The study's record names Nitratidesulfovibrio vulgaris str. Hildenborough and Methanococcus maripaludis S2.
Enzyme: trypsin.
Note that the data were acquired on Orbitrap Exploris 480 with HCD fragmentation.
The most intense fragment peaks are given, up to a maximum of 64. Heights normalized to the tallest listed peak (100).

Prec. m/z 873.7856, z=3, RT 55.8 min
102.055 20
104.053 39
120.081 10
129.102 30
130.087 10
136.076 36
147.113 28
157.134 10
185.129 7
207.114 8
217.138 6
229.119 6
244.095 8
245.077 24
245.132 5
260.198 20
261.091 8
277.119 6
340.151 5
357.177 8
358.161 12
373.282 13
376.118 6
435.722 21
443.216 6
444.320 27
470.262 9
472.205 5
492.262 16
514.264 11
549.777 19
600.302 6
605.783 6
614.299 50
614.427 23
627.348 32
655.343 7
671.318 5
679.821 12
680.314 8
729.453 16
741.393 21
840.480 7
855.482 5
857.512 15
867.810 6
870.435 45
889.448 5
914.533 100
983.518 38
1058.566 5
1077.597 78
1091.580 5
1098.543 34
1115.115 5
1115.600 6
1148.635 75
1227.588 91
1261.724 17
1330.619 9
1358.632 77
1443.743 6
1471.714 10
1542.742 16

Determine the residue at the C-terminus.
That is lysine (K).

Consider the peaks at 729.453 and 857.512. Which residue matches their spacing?
Spacing 128.059 -> glutamine (Q), residue mass 128.059.

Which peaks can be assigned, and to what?
Imm-E	102.055
Imm-M	104.053
y1-H2O	129.102
y1-NH3	130.087
Imm-Y	136.076
y1	147.113
int. IA-CO	157.134
int. IA	185.129
int. MI-CO	217.138
int. ID	229.119
int. NE	244.095
int. DE	245.077
int. MI	245.132
y2	260.198
int. EM	261.091
int. DEL-H2O	340.151
int. LNE	357.177
int. DEL	358.161
y3	373.282
int. DEM	376.118
b7++	435.722
y4	444.320
int. ELLN	470.262
int. NEID	472.205
b8++	492.262
b4	514.264
b9++	549.777
b10-NH3++	605.783
b10++	614.299
y6	614.427
b5	627.348
b11++	679.821
y7	729.453
b6	741.393
y8-NH3	840.480
y8	857.512
b7	870.435
y9	914.533
b8	983.518
y10	1077.597
b9	1098.543
y11	1148.635
b10	1227.588
y12	1261.724
b11	1358.632
b12	1471.714
b13	1542.742

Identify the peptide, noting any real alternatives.
RDELLNEIDEMIAYGQDGIALIK, 99%

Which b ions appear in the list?
b4, b5, b6, b7, b8, b9, b10, b11, b12 and b13.